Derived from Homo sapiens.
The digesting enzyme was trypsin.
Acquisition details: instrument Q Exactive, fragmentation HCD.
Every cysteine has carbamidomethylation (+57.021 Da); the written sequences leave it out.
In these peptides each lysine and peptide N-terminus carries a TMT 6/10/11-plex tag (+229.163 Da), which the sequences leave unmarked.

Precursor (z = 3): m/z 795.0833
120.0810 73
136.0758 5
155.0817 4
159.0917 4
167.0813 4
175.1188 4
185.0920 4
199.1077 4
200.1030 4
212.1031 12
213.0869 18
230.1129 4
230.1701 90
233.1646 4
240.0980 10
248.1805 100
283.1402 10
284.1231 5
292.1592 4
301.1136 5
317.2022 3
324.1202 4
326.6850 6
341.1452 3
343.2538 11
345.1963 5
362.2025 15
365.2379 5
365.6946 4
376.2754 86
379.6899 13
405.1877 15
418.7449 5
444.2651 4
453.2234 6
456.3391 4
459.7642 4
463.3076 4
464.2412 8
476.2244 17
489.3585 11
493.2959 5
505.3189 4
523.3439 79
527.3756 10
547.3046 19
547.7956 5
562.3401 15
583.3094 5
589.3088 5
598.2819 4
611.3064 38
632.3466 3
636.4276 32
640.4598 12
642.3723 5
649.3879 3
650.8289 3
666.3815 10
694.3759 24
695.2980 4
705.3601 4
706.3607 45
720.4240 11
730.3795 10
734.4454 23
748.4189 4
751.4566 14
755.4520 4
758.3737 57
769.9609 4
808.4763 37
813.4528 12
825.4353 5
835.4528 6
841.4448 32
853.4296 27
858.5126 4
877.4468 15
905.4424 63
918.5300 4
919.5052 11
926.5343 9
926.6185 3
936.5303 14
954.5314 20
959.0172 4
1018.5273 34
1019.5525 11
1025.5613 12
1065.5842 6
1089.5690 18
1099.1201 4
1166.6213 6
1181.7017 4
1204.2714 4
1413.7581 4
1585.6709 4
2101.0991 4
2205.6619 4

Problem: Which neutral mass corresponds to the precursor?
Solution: It comes to 2382.228 Da, via (m/z − 1.00728) × 3.

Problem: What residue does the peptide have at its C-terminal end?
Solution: Lysine, i.e. K.

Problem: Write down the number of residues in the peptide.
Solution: 16 residues long.

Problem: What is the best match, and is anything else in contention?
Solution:
#1 SM[Oxidation]FFFLAQTEQGDIFK: 99%

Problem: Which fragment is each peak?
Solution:
mz,ion
230.1701,cleaved tag
376.2754,y1
523.3439,y2
120.0810,imm. F
905.4424,b5
758.3737,b4
611.3064,b3
808.4763,y5
1018.5273,b6
841.4448,b5-CH4SO
636.4276,y3
694.3759,b4-CH4SO
954.5314,b6-CH4SO
547.3046,b3-CH4SO
1089.5690,b7
877.4468,a5
936.5303,y6
751.4566,y4
212.1031,int(QT-H2O)
1025.5613,b7-CH4SO
919.5052,y6-NH3
730.3795,a4
464.2412,b2
1065.5842,y7
1166.6213,y8
583.3094,a3
301.1136,int(QGD)
230.1129,int(QT)
459.7642,y6-H2O++
200.1030,int(AQ)
918.5300,y6-H2O
317.2022,b1

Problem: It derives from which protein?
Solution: Splicing factor 3B subunit 3 (SF3B3, Q15393), residues 297 to 312.

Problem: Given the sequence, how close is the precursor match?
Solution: -2.3 ppm, based on a calculated m/z of 795.0851.

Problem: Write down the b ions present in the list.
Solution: b1, b2, b3, b4, b5, b6 and b7.